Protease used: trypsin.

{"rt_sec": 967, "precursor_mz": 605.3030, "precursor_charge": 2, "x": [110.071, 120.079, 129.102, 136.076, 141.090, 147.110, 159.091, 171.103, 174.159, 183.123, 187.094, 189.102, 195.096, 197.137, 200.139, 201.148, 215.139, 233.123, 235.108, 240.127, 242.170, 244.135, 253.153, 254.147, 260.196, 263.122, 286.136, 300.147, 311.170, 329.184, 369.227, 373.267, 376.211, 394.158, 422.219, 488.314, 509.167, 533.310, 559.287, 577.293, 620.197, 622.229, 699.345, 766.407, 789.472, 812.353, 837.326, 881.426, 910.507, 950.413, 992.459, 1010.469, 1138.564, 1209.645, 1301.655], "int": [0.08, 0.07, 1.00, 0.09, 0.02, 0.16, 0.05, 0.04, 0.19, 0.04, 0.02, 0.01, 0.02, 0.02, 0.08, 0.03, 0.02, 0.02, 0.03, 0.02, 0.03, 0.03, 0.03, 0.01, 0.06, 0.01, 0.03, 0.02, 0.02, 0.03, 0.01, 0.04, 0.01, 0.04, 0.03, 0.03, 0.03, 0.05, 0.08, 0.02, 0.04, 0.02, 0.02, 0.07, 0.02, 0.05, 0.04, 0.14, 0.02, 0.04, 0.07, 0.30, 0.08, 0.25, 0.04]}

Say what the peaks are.
260.196: y(2) | 488.314: y(4) | 766.407: y(6) | 881.426: y(7) | 1010.469: y(8) | 1138.564: y(9) | 200.139: b(2) | 329.184: b(3) | 837.326: b(7) | 950.413: b(8) | 129.102: y(1)-H2O | 992.459: y(8)-H2O | 311.170: b(3)-H2O | 136.076: imm. Y

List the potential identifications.
AKEDYDDLLK
ID confidence: firm, 99%